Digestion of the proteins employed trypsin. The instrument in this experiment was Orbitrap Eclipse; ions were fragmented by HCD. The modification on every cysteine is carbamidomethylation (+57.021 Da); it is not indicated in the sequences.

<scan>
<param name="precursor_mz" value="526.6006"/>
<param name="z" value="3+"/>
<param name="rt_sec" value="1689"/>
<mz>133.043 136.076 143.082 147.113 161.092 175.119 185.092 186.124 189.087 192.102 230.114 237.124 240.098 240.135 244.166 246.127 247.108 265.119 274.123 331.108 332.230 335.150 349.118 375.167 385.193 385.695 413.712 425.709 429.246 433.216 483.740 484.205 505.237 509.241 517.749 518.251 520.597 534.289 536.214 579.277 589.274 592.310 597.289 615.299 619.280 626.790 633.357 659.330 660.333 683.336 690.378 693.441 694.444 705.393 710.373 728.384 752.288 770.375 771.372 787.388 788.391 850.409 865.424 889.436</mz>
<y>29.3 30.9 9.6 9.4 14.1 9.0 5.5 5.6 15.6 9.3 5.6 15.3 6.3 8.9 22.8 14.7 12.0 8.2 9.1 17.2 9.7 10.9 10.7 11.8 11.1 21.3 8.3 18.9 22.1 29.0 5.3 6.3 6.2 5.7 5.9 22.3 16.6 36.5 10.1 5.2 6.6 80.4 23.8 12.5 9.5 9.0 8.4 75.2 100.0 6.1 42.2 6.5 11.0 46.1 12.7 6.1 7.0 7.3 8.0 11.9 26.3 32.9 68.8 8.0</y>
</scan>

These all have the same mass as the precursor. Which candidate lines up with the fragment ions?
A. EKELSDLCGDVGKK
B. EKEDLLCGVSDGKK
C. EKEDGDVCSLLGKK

Which one? B, EKEDLLCGVSDGKK. Matched b and y ions: 2 for A, 9 for B and 2 for C.

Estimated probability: 99%
Assignments: 147.11 is y1 +K; 332.23 is y3 +GK; 534.29 is y5 +SD; 633.36 is y6 +V; 690.38 is y7 +G; 850.41 is y8 +C; 425.71 is y8(2+); 615.30 is b5; 728.38 is b6 +L; 429.25 is y4-18; 240.14 is b2-18; 185.09 is b3-18(2+); 484.21 is b4-18; 597.29 is b5-18; 710.37 is b6-18; 520.60 is precursor-18(3+); 133.04 is imm(C(cam))
Likely co-fragmented peptide: STCIYGGAPK/2 at m/z 527.26, with 189.09 is b2; 244.17 is y2; 349.12 is b3; 592.31 is y6; 705.39 is y7; 865.42 is y8